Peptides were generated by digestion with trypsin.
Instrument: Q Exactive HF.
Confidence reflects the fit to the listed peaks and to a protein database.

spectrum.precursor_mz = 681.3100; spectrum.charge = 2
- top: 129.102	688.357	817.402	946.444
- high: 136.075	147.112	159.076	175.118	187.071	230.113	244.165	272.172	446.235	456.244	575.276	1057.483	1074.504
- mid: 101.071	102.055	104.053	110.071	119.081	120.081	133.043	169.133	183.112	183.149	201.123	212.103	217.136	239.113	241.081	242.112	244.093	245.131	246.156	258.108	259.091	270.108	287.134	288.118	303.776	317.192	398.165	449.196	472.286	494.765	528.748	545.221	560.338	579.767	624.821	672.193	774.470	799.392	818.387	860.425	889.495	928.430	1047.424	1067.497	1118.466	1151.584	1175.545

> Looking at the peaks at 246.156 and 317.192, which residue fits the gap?
The residue matching the gap of 71.036 is alanine (A), residue mass 71.037.

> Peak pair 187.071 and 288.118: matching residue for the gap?
The residue matching the gap of 101.047 is threonine (T), residue mass 101.048.

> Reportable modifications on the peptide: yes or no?
No, there is none to report.

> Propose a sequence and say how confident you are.
DATQEEIEEAAR (99%)

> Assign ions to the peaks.
101.071: Imm-Q, 102.055: Imm-E, 159.076: a2, 175.118: y1, 187.071: b2, 212.103: TQ-H2O internal, 230.113: TQ internal, 241.081: EE-H2O internal, 246.156: y2, 258.108: QE internal, 259.091: EE internal, 270.108: b3-H2O, 288.118: b3, 317.192: y3, 398.165: b4-H2O, 446.235: y4, 528.748: y9-H2O^2+, 545.221: b5, 575.276: y5, 579.767: y10-NH3^2+, 688.357: y6, 799.392: y7-H2O, 817.402: y7, 928.430: y8-H2O, 946.444: y8, 1057.483: y9-NH3, 1074.504: y9, 1175.545: y10

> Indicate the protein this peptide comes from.
ABC transporter B family member 1-like (LOC116291951, A0A6P8HGS3, Actinia tenebrosa), residues 638 to 649.

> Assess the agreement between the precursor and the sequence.
Using the theoretical m/z of 681.3126, one obtains an error of -3.8 ppm.